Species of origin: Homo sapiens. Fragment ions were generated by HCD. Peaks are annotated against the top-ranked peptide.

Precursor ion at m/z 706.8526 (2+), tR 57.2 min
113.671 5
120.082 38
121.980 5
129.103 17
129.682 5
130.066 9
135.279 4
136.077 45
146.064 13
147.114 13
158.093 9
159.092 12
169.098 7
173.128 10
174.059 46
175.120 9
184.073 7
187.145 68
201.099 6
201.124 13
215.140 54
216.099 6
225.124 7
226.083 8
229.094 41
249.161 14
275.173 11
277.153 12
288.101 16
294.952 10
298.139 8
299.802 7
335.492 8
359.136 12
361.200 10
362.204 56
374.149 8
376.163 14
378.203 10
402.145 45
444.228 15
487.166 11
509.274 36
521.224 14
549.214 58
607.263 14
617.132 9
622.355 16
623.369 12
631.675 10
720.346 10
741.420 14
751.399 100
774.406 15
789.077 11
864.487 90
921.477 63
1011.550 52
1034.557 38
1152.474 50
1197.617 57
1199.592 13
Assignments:
m/z 147.114: y_1+
m/z 275.173: y_2+
m/z 362.204: y_3+
m/z 509.274: y_4+
m/z 622.355: y_5+
m/z 751.399: y_6+
m/z 864.487: y_7+
m/z 1011.550: y_8+
m/z 174.059: b_1+
m/z 288.101: b_2+
m/z 402.145: b_3+
m/z 549.214: b_4+
m/z 129.103: y_1-H2O+
m/z 146.064: a_1+
m/z 374.149: a_3+
m/z 201.099: int. NN-CO
m/z 216.099: int. SQ
m/z 229.094: int. NN
m/z 376.163: int. NNF
m/z 120.082: immonium F
Proposed peptide: (ac)-MNNFIELFSQK
Reliability: 0.99
Mods: acetylation on the N-terminus; Formula: C64H97N15O19S; Calculated mass: 1411.6806 Da; Mass error: +7.1 ppm; Bond coverage: 10 of 10; Protein: Sorting nexin-7 (SNX7, Q9UNH6); Neutral mass: 1411.691 Da